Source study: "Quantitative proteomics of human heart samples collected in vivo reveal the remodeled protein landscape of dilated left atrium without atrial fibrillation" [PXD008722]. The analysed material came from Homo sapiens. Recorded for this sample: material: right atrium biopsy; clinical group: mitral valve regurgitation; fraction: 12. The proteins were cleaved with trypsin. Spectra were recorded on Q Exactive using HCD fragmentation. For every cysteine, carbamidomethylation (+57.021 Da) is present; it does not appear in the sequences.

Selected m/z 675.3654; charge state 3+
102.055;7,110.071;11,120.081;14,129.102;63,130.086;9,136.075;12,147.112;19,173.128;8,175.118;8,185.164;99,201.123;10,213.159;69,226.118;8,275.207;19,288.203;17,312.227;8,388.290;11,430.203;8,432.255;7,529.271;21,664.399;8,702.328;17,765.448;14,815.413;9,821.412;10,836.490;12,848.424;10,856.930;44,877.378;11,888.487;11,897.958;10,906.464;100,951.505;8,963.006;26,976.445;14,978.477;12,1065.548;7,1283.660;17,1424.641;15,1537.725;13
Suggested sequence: VLVASRN(+0.98)FANDATFEIKK
Est. probability: 0.95
Alternative assignments: none
Modifications: deamidation on N7; Mass error: +0.3 ppm; Share of listed intensity explained: 76%; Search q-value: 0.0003; Precursor neutral mass: 2023.074 Da
Labelled peaks:
102.055;7 <immonium E>,110.071;11 <?>,120.081;14 <immonium F>,129.102;63 <y1-H2O>,130.086;9 <y1-NH3>,136.075;12 <?>,147.112;19 <y1>,173.128;8 <?>,175.118;8 <?>,185.164;99 <a2>,201.123;10 <?>,213.159;69 <b2>,226.118;8 <?>,275.207;19 <y2>,288.203;17 <?>,312.227;8 <b3>,388.290;11 <y3>,430.203;8 <int ASRN(+0.98)>,432.255;7 <?>,529.271;21 <?>,664.399;8 <y5>,702.328;17 <?>,765.448;14 <y6>,815.413;9 <?>,821.412;10 <y14^2>,836.490;12 <y7>,848.424;10 <y15-NH3^2>,856.930;44 <y15^2>,877.378;11 <?>,888.487;11 <b8>,897.958;10 <y16-NH3^2>,906.464;100 <y16^2>,951.505;8 <y8>,963.006;26 <y17^2>,976.445;14 <?>,978.477;12 <?>,1065.548;7 <y9>,1283.660;17 <y11>,1424.641;15 <?>,1537.725;13 <?>